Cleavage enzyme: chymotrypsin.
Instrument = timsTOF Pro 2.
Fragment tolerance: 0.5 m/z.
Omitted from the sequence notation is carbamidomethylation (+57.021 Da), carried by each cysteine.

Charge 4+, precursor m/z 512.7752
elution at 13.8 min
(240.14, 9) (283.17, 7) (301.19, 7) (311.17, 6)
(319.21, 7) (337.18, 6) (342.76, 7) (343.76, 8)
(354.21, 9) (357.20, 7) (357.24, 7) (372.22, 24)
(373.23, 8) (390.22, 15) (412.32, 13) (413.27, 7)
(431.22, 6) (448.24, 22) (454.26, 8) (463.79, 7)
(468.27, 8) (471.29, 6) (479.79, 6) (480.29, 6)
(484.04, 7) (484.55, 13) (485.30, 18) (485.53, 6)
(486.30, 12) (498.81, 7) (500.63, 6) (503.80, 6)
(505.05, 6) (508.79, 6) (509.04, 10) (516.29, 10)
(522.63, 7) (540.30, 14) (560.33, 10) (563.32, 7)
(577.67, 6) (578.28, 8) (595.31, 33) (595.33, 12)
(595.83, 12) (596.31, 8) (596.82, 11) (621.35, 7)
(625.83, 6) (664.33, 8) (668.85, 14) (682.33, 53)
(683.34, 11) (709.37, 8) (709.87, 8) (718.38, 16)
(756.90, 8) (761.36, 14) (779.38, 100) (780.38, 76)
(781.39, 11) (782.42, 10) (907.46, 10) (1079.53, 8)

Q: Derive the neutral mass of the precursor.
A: First m/z − 1.00728, then × 4: 2047.072 Da.

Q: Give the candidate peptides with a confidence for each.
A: DGKAIKVEQATKPSFESGR
Estimated probability: 0.99
Runners-up: none in contention

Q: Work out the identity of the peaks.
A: 319.21 is y3, 448.24 is y4, 595.31 is y5, 682.33 is y6, 779.38 is y7, 390.22 is y7²⁺, 907.46 is y8, 454.26 is y8²⁺, 1079.53 is y10, 540.30 is y10²⁺, 668.85 is y12²⁺, 372.22 is b4, 431.22 is y4-NH3, 578.28 is y5-NH3, 664.33 is y6-H2O, 761.36 is y7-H2O, 709.37 is y13-H2O²⁺, 283.17 is b3-H2O, 354.21 is b4-H2O, 468.27 is b5-NH3, 485.30 is b5 or b9²⁺, 718.38 is y13²⁺ or b14-H2O²⁺, 373.23 is b4+i, 683.34 is y6+i

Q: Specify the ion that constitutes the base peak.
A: Ion y7 is the peak at m/z 779.38: the last 7 residues (PSFESGR), charge 1+.